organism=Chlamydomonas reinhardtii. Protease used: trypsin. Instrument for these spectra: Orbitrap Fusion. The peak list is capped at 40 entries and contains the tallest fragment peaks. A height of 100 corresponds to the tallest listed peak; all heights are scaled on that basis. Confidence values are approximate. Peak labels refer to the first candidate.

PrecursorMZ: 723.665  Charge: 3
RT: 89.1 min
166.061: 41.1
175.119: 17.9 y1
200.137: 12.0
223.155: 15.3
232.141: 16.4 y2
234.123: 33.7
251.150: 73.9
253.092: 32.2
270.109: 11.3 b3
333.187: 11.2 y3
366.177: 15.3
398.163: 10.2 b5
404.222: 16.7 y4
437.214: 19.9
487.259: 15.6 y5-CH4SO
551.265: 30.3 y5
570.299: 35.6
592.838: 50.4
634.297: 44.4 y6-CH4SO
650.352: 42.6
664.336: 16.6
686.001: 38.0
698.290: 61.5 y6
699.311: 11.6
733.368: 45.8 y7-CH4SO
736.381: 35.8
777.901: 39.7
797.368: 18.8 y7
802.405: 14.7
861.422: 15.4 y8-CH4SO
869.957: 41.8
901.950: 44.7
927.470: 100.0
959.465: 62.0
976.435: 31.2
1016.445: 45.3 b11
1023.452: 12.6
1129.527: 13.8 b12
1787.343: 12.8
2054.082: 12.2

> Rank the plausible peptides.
{"GPDGATSTLTDLDQVM(+15.99)M(+15.99)ATGR": "99%"}